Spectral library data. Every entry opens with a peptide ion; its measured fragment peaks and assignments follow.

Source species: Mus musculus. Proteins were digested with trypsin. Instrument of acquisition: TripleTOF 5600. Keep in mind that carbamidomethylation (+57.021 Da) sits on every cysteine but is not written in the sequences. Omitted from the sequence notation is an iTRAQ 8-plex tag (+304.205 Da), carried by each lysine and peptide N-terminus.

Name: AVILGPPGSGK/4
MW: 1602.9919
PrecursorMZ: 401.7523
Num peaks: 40
127.085 22
141.098 10
143.101 10
145.100 17
147.108 7
153.105 10
155.078 16
159.090 6
160.085 33
161.109 7
162.093 13
163.111 7
170.117 7
171.059 5
172.124 9
175.119 5
188.144 6
201.180 30
203.182 7
219.192 18
252.131 7
304.223 15
305.207 12
323.224 5
348.254 7 a1+
362.228 12
375.244 11
376.247 100 b1+
447.320 17 a2+
451.314 11 y1+
475.314 67 b2+
476.325 6
508.338 10 y2+
588.401 37 b3+
595.369 8 y3+
634.377 7 y4-H2O+
652.386 15 y4+
749.445 30 y5+
758.517 7 b5+
846.495 10 y6+
Confidence: firm

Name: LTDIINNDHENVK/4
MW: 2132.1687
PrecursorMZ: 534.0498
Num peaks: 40
110.070 59 immonium H
141.092 15
143.097 25
145.100 29
145.108 15
147.108 22
159.103 15
160.087 100
162.094 16
163.108 18
171.056 16
175.117 15
188.143 33
201.181 53
203.183 24
219.191 30
305.206 17
305.209 33 whole tag
323.220 18
376.245 14
404.277 20
418.293 49 b1+
428.259 28
451.315 52 y1+
459.270 14
523.315 17
550.390 12 y2+
575.333 19
634.344 21
634.364 60 b3+
634.390 13
636.394 15
664.427 19 y3+
714.393 13
747.461 12 b4+
777.459 14
880.503 29
881.486 13
964.470 13
1067.455 18
Confidence: firm

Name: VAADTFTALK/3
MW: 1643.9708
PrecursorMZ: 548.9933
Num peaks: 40
110.072 10
136.077 17
141.099 21
143.101 17
145.098 9
145.109 13
147.109 16
201.184 53
203.185 17
205.192 9
215.122 9
219.195 33
221.197 11
231.115 10
305.212 27 whole tag
374.218 12
376.285 8 a1+
404.281 63 b1+
418.295 59
451.318 100 y1+
475.316 37 b2+
489.246 9
505.325 10
546.354 62 b3+
564.401 26 y2+
604.269 12
635.439 11 y3+
642.389 16
647.401 12
661.381 53 b4+
675.397 79
708.449 11
713.424 18
736.486 9 y4+
744.419 25 b5-H2O+
751.342 9
762.426 27 b5+
807.438 14
812.492 14
994.601 14
Confidence: firm

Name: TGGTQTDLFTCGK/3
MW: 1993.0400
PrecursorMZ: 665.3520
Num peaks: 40
110.075 10
141.099 11
143.103 7
145.102 7
147.110 8
159.106 7
160.088 44
201.183 23
203.183 18
219.195 23
221.196 12
305.209 11
388.243 11
406.261 12 b1+
418.302 7
420.233 12
450.233 10 y5-NH3++
451.305 11
451.320 19 y1+
463.277 9 b2+
508.339 41 y2+
520.304 21 b3+
603.339 9 b4-H2O+
621.344 16 b4+
660.398 10
668.367 31 y3+
743.365 8
749.398 16
749.417 11 b5+
769.407 16
769.428 23 y4+
832.447 9 b6-H2O+
916.468 10
916.507 10
947.459 10
947.469 8 b7-H2O+
965.479 100 b7+
965.534 10
1078.566 29 b8+
1084.503 8
Confidence: firm